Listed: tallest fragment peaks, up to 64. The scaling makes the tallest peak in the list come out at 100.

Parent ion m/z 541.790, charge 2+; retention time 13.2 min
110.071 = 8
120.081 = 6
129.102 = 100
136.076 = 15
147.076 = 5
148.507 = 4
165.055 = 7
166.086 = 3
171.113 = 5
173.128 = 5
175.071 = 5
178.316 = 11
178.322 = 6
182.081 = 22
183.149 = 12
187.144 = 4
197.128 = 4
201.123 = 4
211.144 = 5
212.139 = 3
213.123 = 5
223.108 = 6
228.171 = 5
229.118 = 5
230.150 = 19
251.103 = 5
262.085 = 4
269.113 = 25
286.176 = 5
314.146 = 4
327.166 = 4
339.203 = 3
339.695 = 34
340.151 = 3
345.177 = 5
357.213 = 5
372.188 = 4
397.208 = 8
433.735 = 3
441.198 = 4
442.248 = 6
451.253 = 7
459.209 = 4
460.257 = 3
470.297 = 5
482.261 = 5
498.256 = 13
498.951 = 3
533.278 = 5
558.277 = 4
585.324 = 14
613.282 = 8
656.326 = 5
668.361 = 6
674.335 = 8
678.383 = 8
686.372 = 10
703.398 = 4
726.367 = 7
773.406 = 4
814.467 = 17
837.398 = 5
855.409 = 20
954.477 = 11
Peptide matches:
1) KVEIDTKSY (confidence 95%)
PTMs: none
Elemental formula: C48H79N11O17
Matched intensity: 42%
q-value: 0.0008
Neutral mass: 1081.565 Da
Residues whose order the peaks leave open: none
Explained peaks:
110.071 = 8 unknown
120.081 = 6 unknown
129.102 = 100 unknown
136.076 = 15 imm Y
147.076 = 5 unknown
148.507 = 4 unknown
165.055 = 7 unknown
166.086 = 3 unknown
171.113 = 5 unknown
173.128 = 5 unknown
175.071 = 5 unknown
178.316 = 11 unknown
178.322 = 6 unknown
182.081 = 22 y1+
183.149 = 12 unknown
187.144 = 4 unknown
197.128 = 4 unknown
201.123 = 4 unknown
211.144 = 5 b2-NH3+
212.139 = 3 unknown
213.123 = 5 unknown
223.108 = 6 unknown
228.171 = 5 b2+
229.118 = 5 unknown
230.150 = 19 unknown
251.103 = 5 y2-H2O+
262.085 = 4 unknown
269.113 = 25 y2+
286.176 = 5 unknown
314.146 = 4 unknown
327.166 = 4 internal DTK-H2O
339.203 = 3 b3-H2O+
339.695 = 34 unknown
340.151 = 3 unknown
345.177 = 5 internal DTK
357.213 = 5 b3+
372.188 = 4 unknown
397.208 = 8 y3+
433.735 = 3 unknown
441.198 = 4 unknown
442.248 = 6 b8-H2O++
451.253 = 7 b8++
459.209 = 4 internal EIDT
460.257 = 3 unknown
470.297 = 5 b4+
482.261 = 5 unknown
498.256 = 13 y4+
498.951 = 3 unknown
533.278 = 5 precursor-NH3++
558.277 = 4 unknown
585.324 = 14 b5+
613.282 = 8 y5+
656.326 = 5 unknown
668.361 = 6 b6-H2O+
674.335 = 8 unknown
678.383 = 8 unknown
686.372 = 10 b6+
703.398 = 4 unknown
726.367 = 7 y6+
773.406 = 4 unknown
814.467 = 17 b7+
837.398 = 5 y7-H2O+
855.409 = 20 y7+
954.477 = 11 y8+

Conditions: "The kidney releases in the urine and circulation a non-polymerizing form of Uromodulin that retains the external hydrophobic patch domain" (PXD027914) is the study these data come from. Biological source: Homo sapiens. Sample conditions: method: Orbitrap Fusion Lumos, chymotrypsin digest, EThcD. Proteolysis was carried out with chymotrypsin. Fragmentation by HCD.